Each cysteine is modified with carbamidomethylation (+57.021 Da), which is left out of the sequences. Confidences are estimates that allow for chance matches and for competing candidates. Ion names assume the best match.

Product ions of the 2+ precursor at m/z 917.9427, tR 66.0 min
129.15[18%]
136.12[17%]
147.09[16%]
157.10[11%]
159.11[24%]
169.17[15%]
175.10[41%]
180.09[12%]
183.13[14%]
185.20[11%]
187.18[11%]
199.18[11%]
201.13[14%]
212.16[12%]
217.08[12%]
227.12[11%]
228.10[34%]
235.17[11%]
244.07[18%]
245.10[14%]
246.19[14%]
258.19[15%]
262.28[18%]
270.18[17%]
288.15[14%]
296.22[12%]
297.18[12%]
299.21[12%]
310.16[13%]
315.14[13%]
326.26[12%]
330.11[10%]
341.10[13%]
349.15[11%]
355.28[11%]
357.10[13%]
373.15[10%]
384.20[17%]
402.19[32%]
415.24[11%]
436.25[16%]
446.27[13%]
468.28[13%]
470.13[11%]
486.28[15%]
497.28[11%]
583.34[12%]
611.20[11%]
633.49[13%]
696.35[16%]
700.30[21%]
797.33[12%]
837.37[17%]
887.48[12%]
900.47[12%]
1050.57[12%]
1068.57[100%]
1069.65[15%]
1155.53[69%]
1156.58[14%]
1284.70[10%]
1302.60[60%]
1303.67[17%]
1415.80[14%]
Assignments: 147.09 [a2], 157.10 [b2-H2O or y1-H2O], 175.10 [y1 or b2], 228.10 [b3-H2O], 246.19 [b3], 262.28 [y2], 315.14 [b4-H2O], 349.15 [y3], 402.19 [b5-H2O], 436.25 [y4], 486.28 [y9++], 583.34 [y5], 696.35 [y6], 797.33 [y7], 1050.57 [y10-H2O], 1068.57 [y10], 1069.65 [y10 M+1], 1155.53 [y11], 1156.58 [y11 M+1], 1302.60 [y12], 1303.67 [y12 M+1], 1415.80 [y13]
Shortlist:
- SSASSLFSPSSTLFSSSR (confidence 0.99)
Molecular formula: C78H123N21O30
Theoretical neutral mass: 1833.8745 Da
Error: -2.0 ppm
Protein match: Pumilio homolog 1 (PUM1, Q14671)
Position in protein: 799-816
Species: Homo sapiens

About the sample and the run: Organism(s): Homo sapiens. Sample details: run type: fraction series; strain: HCCLM3; material: cultured cells; health: hepatocellular carcinoma; medium: DMEM with 10% fetal bovine serum; extract: whole-cell lysate tryptic peptides, high-pH reversed-phase fractionated; fraction: 1. The peptides result from digestion with trypsin. Instrument: Q Exactive HF (fragmentation by HCD). The fragment scans are low resolution (about ±0.5 m/z).